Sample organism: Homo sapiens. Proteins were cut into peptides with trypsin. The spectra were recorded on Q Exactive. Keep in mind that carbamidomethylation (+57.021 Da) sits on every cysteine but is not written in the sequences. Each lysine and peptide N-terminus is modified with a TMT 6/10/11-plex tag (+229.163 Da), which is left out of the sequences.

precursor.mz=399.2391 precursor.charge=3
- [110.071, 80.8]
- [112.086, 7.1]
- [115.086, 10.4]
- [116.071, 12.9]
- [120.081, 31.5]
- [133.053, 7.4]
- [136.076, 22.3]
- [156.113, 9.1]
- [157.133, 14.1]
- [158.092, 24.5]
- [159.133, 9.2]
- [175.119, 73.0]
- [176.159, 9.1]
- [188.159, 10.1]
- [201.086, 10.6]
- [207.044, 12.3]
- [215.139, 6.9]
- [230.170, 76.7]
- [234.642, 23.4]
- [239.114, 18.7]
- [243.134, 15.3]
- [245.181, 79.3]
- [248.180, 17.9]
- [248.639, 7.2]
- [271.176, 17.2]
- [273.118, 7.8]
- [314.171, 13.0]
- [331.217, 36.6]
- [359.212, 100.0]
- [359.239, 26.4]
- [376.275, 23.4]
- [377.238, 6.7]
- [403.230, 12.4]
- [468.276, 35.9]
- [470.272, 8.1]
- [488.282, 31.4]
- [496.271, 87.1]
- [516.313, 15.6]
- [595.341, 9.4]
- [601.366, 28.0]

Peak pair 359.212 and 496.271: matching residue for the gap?
The interval measures 137.059 and matches histidine (H), residue mass 137.059.

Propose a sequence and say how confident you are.
  EHVIEALR - almost certain, 99%

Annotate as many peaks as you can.
y1 175.119, y3 359.239, y4 488.282, y5 601.366, b1 359.212, b2 496.271, b2^2 248.639, b3 595.341, y1-NH3 158.092, y2-NH3 271.176, y4-H2O 470.272, a1 331.217, a2 468.276, int. EA 201.086, int. IE-CO 215.139, int. IE 243.134, int. IEA 314.171, Imm-H 110.071, Imm-R-NH3 112.086, intact tag 230.170

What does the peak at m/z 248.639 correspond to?
m/z 248.639 is assigned as b2^2, that is, the first 2 residues (EH), charge 2+.